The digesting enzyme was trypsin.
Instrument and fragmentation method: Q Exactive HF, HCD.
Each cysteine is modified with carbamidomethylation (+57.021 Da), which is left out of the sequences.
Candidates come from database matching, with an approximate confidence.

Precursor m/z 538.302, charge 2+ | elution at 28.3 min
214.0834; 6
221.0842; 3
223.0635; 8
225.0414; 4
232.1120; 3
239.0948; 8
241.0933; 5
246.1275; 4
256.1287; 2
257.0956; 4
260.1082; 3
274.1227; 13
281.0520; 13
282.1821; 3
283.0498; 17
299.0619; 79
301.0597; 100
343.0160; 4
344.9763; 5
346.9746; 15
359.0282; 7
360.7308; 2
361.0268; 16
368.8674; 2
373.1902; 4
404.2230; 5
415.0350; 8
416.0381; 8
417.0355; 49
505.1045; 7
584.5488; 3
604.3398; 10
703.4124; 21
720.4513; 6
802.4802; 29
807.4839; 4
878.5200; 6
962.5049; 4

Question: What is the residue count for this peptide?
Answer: Peptide length = 8 residues.

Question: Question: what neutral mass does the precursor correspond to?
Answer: It comes to 1074.589 Da, via (m/z − 1.00728) × 2.

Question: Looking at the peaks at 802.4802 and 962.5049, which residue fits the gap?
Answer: Observed 160.0247, residue mass 160.0306, matched to cysteine (C) with carbamidomethylation.

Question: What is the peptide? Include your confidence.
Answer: LCVVK[Lactyl]TQR
ID confidence: 90%

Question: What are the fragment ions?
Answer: [(404.22, "y3"), (604.34, "y4"), (703.41, "y5"), (802.48, "y6"), (962.50, "y7"), (274.12, "b2"), (373.19, "b3"), (246.13, "a2")]